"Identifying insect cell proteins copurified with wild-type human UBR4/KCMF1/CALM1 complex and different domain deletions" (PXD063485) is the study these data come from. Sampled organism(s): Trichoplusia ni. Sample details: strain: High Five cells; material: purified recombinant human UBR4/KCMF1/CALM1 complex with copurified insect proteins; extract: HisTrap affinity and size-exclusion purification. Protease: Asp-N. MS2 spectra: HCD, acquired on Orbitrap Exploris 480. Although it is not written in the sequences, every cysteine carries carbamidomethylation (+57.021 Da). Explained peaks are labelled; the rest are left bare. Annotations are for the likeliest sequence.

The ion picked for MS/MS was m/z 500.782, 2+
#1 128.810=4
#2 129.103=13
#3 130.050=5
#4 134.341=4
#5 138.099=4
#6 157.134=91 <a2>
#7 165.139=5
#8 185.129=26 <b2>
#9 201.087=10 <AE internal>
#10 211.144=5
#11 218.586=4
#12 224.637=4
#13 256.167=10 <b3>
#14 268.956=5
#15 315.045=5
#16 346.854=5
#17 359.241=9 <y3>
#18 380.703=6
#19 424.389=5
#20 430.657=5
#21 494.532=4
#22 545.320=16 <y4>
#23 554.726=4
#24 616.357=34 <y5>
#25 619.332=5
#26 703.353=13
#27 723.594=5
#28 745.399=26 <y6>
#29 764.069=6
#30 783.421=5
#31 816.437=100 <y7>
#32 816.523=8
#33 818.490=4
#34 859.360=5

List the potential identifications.
AIAEAWARL (firm, 99%)

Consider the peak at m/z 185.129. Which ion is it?
The peak at m/z 185.129 is the ion b2, which here means the first 2 residues (AI), charge 1+.

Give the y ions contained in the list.
y3, y4, y5, y6 and y7.

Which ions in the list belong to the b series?
b2 and b3.